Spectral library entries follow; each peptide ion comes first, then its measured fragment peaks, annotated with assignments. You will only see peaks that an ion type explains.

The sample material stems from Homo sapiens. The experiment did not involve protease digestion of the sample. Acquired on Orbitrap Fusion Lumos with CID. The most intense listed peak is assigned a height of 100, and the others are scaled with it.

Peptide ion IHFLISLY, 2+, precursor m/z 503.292
182.082	50	y1
251.151	3	b2
295.166	11	y2
382.198	36	y3
403.751	8	b7-18(2+)
412.756	15	b7(2+)
511.305	5	b4
624.388	68	b5
693.410	13	b6-18
711.420	24	b6
755.433	3	y6
806.495	53	b7-18
824.505	100	b7
Estimated confidence: 99%

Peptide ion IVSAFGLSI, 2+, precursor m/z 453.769
185.165	9	a2
201.123	3	y2-18
213.160	15	b2
219.134	63	y2
332.219	8	y3
353.219	12	b4-18
371.228	23	b4
389.240	57	y4
500.288	7	b5-18
518.298	67	b5
536.309	31	y5
575.321	10	b6
607.345	3	y6
670.395	10	b7-18
676.367	16	y7-18
688.405	100	b7
694.379	16	y7
757.427	12	b8-18
775.439	38	b8
Estimated confidence: 99%

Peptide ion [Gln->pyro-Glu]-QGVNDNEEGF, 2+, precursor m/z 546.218
166.087	31	y1
223.108	46	y2
334.141	7	y3-18
352.151	14	y3
382.172	16	b4
481.194	5	y4
497.201	18	b5
595.237	7	y5
611.244	12	b6
710.266	13	y6
740.286	42	b7
851.319	7	b8-18
852.305	14	b8-17
869.330	99	b8
908.336	12	b9-18
909.323	32	b9-17
926.352	100	b9
Estimated confidence: 99%